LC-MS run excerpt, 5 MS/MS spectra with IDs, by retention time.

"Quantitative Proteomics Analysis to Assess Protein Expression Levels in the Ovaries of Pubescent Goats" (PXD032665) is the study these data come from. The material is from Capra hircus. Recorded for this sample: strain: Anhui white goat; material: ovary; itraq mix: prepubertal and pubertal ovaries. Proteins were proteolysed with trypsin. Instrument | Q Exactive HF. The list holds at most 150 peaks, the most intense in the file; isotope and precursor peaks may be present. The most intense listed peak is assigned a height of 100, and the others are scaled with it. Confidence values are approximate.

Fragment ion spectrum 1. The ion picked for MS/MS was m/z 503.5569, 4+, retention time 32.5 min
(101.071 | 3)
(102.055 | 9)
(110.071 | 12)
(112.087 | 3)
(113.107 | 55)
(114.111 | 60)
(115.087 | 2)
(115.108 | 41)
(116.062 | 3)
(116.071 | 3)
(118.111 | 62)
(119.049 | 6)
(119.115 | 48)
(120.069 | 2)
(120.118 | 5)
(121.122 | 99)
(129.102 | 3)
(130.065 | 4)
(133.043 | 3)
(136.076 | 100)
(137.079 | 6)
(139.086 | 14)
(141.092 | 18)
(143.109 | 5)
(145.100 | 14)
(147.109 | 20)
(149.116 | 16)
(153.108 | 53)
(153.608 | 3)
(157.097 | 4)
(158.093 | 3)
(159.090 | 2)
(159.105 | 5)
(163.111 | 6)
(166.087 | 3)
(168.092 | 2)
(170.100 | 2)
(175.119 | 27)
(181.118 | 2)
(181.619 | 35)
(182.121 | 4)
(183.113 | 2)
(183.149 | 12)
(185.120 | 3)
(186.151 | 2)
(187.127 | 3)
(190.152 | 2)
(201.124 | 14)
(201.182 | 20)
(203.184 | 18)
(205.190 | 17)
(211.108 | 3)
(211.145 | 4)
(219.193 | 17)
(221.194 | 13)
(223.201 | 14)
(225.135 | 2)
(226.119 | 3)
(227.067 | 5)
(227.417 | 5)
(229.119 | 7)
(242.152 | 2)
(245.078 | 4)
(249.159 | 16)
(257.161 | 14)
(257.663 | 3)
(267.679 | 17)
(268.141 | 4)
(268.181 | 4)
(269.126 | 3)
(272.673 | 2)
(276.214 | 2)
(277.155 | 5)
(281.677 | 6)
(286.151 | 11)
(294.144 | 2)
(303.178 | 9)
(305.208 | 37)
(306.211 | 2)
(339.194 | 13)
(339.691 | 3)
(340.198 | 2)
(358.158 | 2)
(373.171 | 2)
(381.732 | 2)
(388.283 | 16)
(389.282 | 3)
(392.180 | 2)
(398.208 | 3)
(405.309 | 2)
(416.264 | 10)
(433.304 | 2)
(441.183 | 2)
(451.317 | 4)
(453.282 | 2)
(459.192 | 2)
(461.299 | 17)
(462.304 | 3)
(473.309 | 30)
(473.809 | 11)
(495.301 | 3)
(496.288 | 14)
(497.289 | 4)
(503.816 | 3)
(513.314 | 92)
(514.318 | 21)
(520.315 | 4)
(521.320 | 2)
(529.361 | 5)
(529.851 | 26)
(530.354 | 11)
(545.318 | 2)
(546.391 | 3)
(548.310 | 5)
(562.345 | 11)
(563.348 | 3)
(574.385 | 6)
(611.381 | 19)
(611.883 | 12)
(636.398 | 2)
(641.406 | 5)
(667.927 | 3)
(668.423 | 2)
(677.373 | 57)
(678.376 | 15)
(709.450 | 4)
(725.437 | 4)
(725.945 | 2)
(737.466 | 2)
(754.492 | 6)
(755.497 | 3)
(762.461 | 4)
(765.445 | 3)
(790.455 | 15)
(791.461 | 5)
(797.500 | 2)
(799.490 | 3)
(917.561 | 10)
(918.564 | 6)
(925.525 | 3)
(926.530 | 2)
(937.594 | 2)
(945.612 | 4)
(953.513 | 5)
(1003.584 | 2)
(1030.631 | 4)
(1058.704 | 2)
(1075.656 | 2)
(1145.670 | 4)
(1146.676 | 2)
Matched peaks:
101.071  immonium Q
102.055  immonium E
112.087  immonium R-NH3
113.107  reporter ion
114.111  reporter ion
115.108  reporter ion
118.111  reporter ion
119.115  reporter ion
120.118  reporter ion
121.122  reporter ion
136.076  immonium Y
137.079  immonium Y M+1
158.093  y1-NH3
175.119  y1
183.149  int PI-CO
201.124  int DL-CO
211.145  int PI
227.067  int ED-H2O
229.119  int DL
245.078  int ED
249.159  int LY-CO
257.161  y4++
257.663  y4++ M+1
272.673  b2-H2O++
277.155  int LY
281.677  b2++
286.151  y2-NH3
303.178  y2
339.194  b3++
358.158  int EDL
392.180  int DLY
405.309  a1
416.264  y3
473.309  y5++
473.809  y5++ M+1
495.301  y4-H2O
496.288  y4-NH3
497.289  y4-NH3 M+1
513.314  y4
514.318  y4 M+1
529.851  y6++
530.354  y6++ M+1
545.318  b2-NH3
546.391  int LK[iTRAQ8plex]
562.345  b2
563.348  b2 M+1
611.381  y7++
611.883  y7++ M+1
667.927  y8++
668.423  y8++ M+1
677.373  b3
678.376  b3 M+1
709.450  int YLK[iTRAQ8plex]
725.437  y9++
762.461  a4
790.455  b4
791.461  b4 M+1
925.525  a5
926.530  a5 M+1
945.612  y5
953.513  b5
1058.704  y6
Interpretation: K[iTRAQ8plex]EDLYLK[iTRAQ8plex]PIQR
ID confidence: 0.85
Lower-ranked matches: [iTRAQ8plex]-KEDLYLK[iTRAQ8plex]PIQR (confidence 0.10)
Modified residues: an iTRAQ 8-plex tag on K1 and an iTRAQ 8-plex tag on K7 | Explained intensity: 64% | Backbone bonds with an ion: 9 of 10 | Species: Capra hircus | Order not fixed by the main ion series: K1-E2

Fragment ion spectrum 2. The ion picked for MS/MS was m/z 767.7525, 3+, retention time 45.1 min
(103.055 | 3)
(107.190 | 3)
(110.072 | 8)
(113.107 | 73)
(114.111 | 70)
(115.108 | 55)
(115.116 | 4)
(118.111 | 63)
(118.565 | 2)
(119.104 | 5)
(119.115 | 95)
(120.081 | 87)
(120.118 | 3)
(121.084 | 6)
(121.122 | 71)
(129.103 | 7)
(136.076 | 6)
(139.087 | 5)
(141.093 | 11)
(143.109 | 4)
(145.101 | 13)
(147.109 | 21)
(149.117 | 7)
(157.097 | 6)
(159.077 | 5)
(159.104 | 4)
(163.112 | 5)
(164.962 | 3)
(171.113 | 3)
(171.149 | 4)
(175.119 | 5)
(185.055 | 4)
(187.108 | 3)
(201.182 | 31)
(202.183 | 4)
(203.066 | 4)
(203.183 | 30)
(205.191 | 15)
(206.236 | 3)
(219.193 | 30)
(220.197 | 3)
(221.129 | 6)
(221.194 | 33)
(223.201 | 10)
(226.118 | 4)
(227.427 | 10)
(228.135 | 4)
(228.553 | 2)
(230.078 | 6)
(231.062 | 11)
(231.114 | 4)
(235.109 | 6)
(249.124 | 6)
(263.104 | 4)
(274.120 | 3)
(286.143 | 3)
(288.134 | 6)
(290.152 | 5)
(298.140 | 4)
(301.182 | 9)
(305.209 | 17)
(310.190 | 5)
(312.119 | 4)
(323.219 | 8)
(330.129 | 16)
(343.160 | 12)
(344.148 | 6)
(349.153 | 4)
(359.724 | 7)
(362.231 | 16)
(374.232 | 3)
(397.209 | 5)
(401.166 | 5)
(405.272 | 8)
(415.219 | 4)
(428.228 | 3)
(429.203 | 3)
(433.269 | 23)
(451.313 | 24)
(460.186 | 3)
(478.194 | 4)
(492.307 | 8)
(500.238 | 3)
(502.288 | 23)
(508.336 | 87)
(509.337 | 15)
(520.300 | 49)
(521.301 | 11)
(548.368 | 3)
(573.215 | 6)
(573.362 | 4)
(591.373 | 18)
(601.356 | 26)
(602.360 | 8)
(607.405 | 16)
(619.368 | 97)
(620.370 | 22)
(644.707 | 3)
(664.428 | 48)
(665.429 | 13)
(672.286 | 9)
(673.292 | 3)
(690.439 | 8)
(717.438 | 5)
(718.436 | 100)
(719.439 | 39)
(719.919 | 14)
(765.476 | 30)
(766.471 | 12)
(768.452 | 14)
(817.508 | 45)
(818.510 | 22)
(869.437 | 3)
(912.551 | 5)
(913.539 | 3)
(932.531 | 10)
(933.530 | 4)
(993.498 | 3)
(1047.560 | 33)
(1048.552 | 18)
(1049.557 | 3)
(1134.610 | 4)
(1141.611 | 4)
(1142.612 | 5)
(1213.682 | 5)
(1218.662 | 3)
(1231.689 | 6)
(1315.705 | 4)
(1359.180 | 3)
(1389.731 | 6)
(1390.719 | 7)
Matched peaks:
113.107  reporter ion
114.111  reporter ion
115.108  reporter ion
115.116  reporter ion
118.111  reporter ion
119.104  reporter ion
119.115  reporter ion
120.118  reporter ion
121.122  reporter ion
129.103  int GV-CO
157.097  int GV
159.077  int AS
171.113  int LG
187.108  int SV
203.066  int N[Deamidated]D-CO
221.129  int FT-CO
228.135  int LGG
230.078  int GGD
231.062  int N[Deamidated]D
231.114  int FT-H2O
249.124  int FT
305.209  whole tag
330.129  int VN[Deamidated]D
343.160  int DLGG
362.231  b1
374.232  y5-H2O++
401.166  int N[Deamidated]DLG
405.272  a2
433.269  b2
451.313  y1
492.307  a3
502.288  b3-H2O
508.336  y2
509.337  y2 M+1
520.300  b3
521.301  b3 M+1
591.373  a4
601.356  b4-H2O
602.360  b4-H2O M+1
607.405  y3
619.368  b4
620.370  b4 M+1
664.428  y4
665.429  y4 M+1
690.439  a5
718.436  b5
719.439  b5 M+1
765.476  y5
817.508  b6
818.510  b6 M+1
912.551  y6
932.531  b7
933.530  b7 M+1
1047.560  b8
1141.611  y9
1142.612  y9 M+1
Interpretation: [iTRAQ8plex]-GASVVVN[Deamidated]DLGGDFTGVGK[iTRAQ8plex]
ID confidence: 0.99
Modified residues: an iTRAQ 8-plex tag on the N-terminus, deamidation on N7 and an iTRAQ 8-plex tag on K18 | Explained intensity: 69% | Backbone bonds with an ion: 15 of 17 | Order not fixed by the main ion series: G10-D12

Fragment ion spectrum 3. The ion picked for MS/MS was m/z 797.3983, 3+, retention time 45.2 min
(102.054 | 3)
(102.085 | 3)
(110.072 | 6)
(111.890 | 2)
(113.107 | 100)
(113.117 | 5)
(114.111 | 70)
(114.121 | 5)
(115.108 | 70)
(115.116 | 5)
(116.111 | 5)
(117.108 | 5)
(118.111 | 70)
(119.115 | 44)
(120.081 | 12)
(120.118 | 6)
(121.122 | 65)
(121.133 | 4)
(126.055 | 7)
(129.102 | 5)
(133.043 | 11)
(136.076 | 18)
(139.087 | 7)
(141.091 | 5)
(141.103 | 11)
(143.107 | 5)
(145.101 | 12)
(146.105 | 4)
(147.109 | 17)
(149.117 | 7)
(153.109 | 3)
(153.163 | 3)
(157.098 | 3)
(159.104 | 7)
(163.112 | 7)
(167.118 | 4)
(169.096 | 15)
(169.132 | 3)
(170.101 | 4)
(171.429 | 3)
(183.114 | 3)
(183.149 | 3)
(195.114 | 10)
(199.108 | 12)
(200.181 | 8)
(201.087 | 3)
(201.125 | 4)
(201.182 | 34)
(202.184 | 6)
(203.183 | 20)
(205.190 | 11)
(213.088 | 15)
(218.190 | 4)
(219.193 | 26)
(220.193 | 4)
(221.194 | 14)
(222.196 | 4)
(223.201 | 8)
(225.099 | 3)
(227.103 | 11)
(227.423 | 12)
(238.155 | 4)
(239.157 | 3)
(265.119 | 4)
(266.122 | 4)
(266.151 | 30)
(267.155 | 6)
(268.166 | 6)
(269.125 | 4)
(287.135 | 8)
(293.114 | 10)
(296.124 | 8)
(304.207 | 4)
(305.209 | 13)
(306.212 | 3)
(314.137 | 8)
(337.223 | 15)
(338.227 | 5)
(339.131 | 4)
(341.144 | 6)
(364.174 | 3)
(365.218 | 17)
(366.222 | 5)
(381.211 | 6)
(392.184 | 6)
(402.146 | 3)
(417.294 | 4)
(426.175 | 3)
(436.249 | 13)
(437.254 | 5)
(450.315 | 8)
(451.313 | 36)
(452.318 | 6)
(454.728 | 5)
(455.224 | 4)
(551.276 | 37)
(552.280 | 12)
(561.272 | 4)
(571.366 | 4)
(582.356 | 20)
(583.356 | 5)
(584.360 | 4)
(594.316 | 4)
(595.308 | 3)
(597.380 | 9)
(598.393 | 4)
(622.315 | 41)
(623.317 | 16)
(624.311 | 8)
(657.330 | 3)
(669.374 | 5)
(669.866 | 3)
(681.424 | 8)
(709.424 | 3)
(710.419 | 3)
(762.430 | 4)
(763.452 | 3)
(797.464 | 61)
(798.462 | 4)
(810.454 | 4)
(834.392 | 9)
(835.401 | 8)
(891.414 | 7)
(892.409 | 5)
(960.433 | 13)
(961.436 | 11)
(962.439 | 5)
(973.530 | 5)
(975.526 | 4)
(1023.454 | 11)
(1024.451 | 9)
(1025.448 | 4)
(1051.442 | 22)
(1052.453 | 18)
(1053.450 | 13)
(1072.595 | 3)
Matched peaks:
102.054  immonium E
113.107  reporter ion
113.117  reporter ion
114.111  reporter ion
114.121  reporter ion
115.108  reporter ion
115.116  reporter ion
116.111  reporter ion
117.108  reporter ion
118.111  reporter ion
119.115  reporter ion
120.118  reporter ion
121.122  reporter ion
133.043  immonium C(cam)
136.076  immonium Y
268.166  int PAV
305.209  whole tag
306.212  whole tag M+1
341.144  int APDG
365.218  int PPAV
366.222  int PPAV M+1
426.175  int C[Carbamidomethyl]PPA
436.249  b1
437.254  b1 M+1
451.313  y1
452.318  y1 M+1
551.276  b2
552.280  b2 M+1
582.356  y2
583.356  y2 M+1
584.360  y2 M+2
594.316  a3
622.315  b3
623.317  b3 M+1
669.374  y9++
681.424  y3
834.392  b5
835.401  b5 M+1
891.414  b6
973.530  y5
1023.454  a7
1024.451  a7 M+1
1025.448  a7 M+2
1051.442  b7
1052.453  b7 M+1
1053.450  b7 M+2
1072.595  y6
Interpretation: [iTRAQ8plex]-MDAPDGC[Carbamidomethyl]PPAVYEVMK[iTRAQ8plex] at M+2
ID confidence: 0.99
Modified residues: an iTRAQ 8-plex tag on the N-terminus, carbamidomethylation on C7 and an iTRAQ 8-plex tag on K16 | Explained intensity: 55% | Backbone bonds with an ion: 11 of 15 | Species: Capra hircus | Order not fixed by the main ion series: P4-D5, P8-A10, Y12-E13

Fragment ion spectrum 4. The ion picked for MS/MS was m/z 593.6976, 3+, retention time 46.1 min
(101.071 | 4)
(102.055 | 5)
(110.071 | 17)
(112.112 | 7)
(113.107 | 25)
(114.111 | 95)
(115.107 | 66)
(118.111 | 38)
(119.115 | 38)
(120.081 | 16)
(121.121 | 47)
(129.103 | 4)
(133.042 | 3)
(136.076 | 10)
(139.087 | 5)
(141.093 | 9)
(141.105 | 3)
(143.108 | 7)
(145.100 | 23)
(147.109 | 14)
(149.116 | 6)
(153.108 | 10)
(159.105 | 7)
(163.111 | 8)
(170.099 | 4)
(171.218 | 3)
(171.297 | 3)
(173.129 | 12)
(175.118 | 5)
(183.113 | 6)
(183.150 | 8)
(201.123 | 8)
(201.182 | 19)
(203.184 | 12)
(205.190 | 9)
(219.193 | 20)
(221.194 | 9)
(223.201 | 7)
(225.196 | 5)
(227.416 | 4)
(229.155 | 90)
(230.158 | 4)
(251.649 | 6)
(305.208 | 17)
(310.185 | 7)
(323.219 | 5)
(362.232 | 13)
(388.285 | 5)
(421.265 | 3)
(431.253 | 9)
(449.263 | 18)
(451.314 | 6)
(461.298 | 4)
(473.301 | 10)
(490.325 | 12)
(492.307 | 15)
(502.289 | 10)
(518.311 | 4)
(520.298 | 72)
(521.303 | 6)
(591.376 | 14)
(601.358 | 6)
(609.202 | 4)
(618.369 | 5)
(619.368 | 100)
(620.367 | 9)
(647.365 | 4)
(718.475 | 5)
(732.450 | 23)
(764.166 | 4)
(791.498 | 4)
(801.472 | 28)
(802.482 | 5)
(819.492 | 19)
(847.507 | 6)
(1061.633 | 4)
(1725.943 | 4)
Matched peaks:
102.055  immonium E
113.107  reporter ion
114.111  reporter ion
115.107  reporter ion
118.111  reporter ion
119.115  reporter ion
121.121  reporter ion
173.129  int IS-CO
183.113  int IS-H2O
201.123  int IS
229.155  y2
230.158  y2 M+1
305.208  whole tag
362.232  b1
421.265  a2
431.253  b2-H2O
449.263  b2
490.325  int GK[iTRAQ8plex]
492.307  a3
502.289  b3-H2O
520.298  b3
521.303  b3 M+1
591.376  a4
601.358  b4-H2O
619.368  b4
620.367  b4 M+1
718.475  y4
732.450  b5
801.472  b6-H2O
802.482  b6-H2O M+1
819.492  b6
847.507  y5
Interpretation: [iTRAQ8plex]-GSAVISLEGK[iTRAQ8plex]PL
ID confidence: 0.99
Modified residues: an iTRAQ 8-plex tag on the N-terminus and an iTRAQ 8-plex tag on K10 | Explained intensity: 71% | Backbone bonds with an ion: 9 of 11 | Cleavage: one end was not made by the enzyme | Order not fixed by the main ion series: G9-K10, P11-L12

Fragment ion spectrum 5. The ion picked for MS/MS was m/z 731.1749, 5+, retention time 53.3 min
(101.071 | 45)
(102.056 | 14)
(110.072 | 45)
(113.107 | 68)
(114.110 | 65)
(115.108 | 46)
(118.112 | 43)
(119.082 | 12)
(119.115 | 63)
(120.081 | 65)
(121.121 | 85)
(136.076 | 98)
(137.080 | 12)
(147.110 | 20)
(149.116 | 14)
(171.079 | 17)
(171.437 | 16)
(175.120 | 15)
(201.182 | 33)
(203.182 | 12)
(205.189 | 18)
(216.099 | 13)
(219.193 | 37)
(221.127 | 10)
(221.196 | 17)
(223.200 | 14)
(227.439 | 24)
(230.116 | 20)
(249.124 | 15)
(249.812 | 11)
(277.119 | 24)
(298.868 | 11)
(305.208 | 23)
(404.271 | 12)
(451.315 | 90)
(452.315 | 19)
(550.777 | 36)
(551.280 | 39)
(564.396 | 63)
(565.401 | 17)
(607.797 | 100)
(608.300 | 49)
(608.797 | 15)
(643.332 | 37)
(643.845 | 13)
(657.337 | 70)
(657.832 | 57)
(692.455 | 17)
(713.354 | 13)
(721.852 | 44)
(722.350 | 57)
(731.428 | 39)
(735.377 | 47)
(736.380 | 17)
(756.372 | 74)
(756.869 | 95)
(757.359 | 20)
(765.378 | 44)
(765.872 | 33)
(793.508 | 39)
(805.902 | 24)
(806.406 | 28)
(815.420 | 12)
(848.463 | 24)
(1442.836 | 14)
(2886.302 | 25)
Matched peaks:
101.071  immonium Q
102.056  immonium E
110.072  immonium H
113.107  reporter ion
114.110  reporter ion
115.108  reporter ion
118.112  reporter ion
119.115  reporter ion
121.121  reporter ion
136.076  immonium Y
137.080  immonium Y M+1
221.127  int TF-CO
249.124  int TF
277.119  int FE
305.208  whole tag
451.315  y1
452.315  y1 M+1
550.777  b7++
551.280  b7++ M+1
564.396  y2
565.401  y2 M+1
607.797  b8++
608.300  b8++ M+1
608.797  b8++ M+2
657.337  b9++
657.832  b9++ M+1
692.455  y3
721.852  b10++
722.350  b10++ M+1
735.377  b4
736.380  b4 M+1
756.372  b11-H2O++
756.869  b11-H2O++ M+1
793.508  y4
805.902  b12-H2O++
806.406  b12-H2O++ M+1
848.463  b5
Interpretation: [iTRAQ8plex]-SVEDLHN[Deamidated]NVESVSQTSSSTFEYITQLK[iTRAQ8plex]
ID confidence: 0.85
Modified residues: an iTRAQ 8-plex tag on the N-terminus, deamidation on N7 and an iTRAQ 8-plex tag on K27 | Explained intensity: 73% | Backbone bonds with an ion: 10 of 26 | Species: Capra hircus | Order not fixed by the main ion series: S1-D4, H6-N7, S11-I23